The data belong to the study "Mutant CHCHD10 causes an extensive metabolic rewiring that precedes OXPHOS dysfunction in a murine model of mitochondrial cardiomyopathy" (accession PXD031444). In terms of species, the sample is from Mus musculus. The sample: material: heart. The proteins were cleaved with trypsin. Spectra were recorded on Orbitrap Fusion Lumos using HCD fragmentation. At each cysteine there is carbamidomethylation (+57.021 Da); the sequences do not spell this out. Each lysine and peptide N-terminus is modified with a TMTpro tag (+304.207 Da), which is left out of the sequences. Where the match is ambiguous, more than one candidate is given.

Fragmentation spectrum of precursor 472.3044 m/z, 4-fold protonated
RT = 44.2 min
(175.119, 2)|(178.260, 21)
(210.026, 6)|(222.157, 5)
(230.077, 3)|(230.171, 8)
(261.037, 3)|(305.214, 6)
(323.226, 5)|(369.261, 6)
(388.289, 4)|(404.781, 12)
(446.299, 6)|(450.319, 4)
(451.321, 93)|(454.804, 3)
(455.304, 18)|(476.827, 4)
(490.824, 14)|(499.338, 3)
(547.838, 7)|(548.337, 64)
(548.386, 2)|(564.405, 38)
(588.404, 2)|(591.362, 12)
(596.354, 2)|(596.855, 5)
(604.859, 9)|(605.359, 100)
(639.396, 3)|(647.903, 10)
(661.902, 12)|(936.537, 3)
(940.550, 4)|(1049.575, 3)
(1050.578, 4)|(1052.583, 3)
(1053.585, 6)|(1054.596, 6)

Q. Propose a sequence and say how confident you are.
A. KATADNLIK - confident

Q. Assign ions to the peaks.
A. {"230.08": "int(DN)", "305.21": "cleaved tag", "369.26": "b1^2", "404.78": "b2^2", "446.30": "b3-H2O^2", "451.32": "y1", "455.30": "b3^2", "490.82": "b4^2", "548.34": "b5^2", "564.41": "y2", "596.35": "b6-H2O^2", "605.36": "b6^2", "661.90": "b7^2"}

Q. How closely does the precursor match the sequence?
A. The calculated m/z equals 472.3027; accordingly, the error equals +3.5 ppm.

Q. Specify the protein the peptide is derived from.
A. Enoyl-CoA delta isomerase 1, mitochondrial (Eci1, P42125), residues 247 to 255.

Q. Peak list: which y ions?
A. y1 and y2.

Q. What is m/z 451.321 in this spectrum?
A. The signal at m/z 451.321 is annotated y1: the last residue (K), charge 1+.